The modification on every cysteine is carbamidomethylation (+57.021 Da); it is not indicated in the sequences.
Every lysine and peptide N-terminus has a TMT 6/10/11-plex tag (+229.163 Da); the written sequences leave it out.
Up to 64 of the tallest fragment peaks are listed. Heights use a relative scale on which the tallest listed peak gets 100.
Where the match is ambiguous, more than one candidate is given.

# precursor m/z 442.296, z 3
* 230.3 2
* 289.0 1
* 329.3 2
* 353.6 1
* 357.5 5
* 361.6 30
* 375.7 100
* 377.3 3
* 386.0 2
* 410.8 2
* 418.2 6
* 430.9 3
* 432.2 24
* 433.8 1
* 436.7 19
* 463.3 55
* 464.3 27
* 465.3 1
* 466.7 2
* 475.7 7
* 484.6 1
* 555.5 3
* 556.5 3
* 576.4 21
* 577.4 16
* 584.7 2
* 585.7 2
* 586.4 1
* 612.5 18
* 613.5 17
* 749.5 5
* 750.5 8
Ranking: {"VLIGHISK": 0.99}
Modified residues: only the fixed ones; Elemental formula: C56[13C]8H111N13[15N]2O14; Theoretical neutral mass: 1323.8644 Da; Share of listed intensity explained: 65%; Source protein: General transcription factor 3C polypeptide 4 (GTF3C4, Q9UKN8); Taxon: Homo sapiens; Precursor neutral mass: 1323.866 Da
Matched peaks:
- 463.3: y2
- 576.4: y3
- 357.5: y4++
- 386.0: y5++
- 329.3: b1
- 555.5: b3
- 612.5: b4
- 749.5: b5
- 375.7: b5++
- 432.2: b6++
- 436.7: precursor-H2O+++

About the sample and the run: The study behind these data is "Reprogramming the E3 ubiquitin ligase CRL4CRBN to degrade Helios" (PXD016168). The sample comes from Homo sapiens. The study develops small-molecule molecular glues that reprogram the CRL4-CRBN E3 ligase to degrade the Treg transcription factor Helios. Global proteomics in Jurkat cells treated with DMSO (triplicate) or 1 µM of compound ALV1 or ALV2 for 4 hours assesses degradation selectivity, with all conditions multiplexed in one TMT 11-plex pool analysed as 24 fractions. The sample: run type: fraction series; strain: Jurkat; material: cells; health: T-cell acute lymphoblastic leukemia cell line; time: 4 hours; tmt channels: vehicle (DMSO) x3, ALV1 1 µM, ALV2 1 µM; fraction: 16. Digestion was done with trypsin. Mass spectrometer Orbitrap Fusion Lumos, fragmentation CID. The fragment scans are low resolution (about ±0.5 m/z).